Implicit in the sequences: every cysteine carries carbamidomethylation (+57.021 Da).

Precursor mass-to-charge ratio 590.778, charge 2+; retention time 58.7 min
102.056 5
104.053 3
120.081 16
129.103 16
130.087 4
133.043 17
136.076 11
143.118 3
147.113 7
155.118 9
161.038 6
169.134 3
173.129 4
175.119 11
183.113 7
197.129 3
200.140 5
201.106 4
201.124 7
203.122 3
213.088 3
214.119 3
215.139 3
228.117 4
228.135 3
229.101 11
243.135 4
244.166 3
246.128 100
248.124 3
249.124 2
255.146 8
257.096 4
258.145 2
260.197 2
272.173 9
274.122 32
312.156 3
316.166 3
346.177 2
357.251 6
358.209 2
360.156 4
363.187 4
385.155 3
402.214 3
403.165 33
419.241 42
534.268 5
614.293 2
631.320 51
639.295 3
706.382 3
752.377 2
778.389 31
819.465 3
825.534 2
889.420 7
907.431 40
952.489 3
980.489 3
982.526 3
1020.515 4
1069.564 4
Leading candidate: no reliable match

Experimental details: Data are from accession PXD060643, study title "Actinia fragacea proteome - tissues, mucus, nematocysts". Sample source (organism): Actinia fragacea. Sample conditions: extract: SDT buffer protein extract, trypsin digest. For digestion, trypsin was used. Instrument: Q Exactive HF, HCD.